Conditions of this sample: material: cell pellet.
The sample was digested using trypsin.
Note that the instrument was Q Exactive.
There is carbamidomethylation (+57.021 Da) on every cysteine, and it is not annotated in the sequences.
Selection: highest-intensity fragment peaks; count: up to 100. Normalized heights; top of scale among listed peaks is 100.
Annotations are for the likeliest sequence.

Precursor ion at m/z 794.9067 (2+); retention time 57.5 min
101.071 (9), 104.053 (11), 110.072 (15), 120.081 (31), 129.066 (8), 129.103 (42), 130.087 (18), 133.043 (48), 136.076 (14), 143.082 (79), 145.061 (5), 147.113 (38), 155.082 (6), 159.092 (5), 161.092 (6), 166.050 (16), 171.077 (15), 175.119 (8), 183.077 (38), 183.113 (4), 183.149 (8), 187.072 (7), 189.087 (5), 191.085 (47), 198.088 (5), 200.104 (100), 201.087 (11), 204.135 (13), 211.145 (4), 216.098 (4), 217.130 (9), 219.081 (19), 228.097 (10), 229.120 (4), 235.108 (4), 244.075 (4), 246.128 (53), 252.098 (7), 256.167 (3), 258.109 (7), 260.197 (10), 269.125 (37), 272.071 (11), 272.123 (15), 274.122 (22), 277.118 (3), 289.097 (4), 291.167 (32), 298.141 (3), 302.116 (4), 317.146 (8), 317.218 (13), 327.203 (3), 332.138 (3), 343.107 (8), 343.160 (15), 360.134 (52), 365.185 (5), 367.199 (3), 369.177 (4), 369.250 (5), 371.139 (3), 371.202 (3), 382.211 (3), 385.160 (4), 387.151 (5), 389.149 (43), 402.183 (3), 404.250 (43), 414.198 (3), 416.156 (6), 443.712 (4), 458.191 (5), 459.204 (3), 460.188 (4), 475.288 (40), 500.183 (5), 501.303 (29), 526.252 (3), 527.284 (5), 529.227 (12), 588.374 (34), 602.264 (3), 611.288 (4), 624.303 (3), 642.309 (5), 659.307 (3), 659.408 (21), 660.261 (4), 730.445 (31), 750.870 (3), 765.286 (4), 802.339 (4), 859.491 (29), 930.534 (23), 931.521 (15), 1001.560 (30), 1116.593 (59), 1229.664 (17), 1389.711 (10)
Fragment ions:
147.113	y1 +K
260.197	y2 +L
317.218	y3 +G
404.250	y4 +S
475.288	y5 +A
588.374	y6 +L
659.408	y7 +A
730.445	y8 +A
859.491	y9 +E
930.534	y10 +A
1001.560	y11 +A
1116.593	y12 +D
1229.664	y13 +L
1389.711	y14 +C
200.104	b2 +AQ
360.134	b3 +C
129.103	y1-18
130.087	y1-17
750.870	y15-17^2+
183.077	b2-17
343.107	b3-17
332.138	a3
143.082	internal AA
145.061	internal SG
187.072	internal DA
198.088	internal ASG-18
201.087	internal AE
216.098	internal ASG
229.120	internal LD
246.128	internal CL-28
256.167	internal AAL
258.109	internal DAA
272.123	internal AAE
274.122	internal CL
289.097	internal QC
327.203	internal AALA
343.160	internal AAEA
387.151	internal DAAE
389.149	internal CLD
402.183	internal QCL
460.188	internal CLDA
101.071	immonium Q
133.043	immonium C(cam)
What it could be:
1) AQCLDAAEAALASGLK [99%]
Modifications: only the fixed ones; Elemental formula: C66H113N19O24S; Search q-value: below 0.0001; From protein: Tetratricopeptide repeat protein (HMPREF9195_01420, A0AA87TEQ9); Order taken from the database: A1-Q2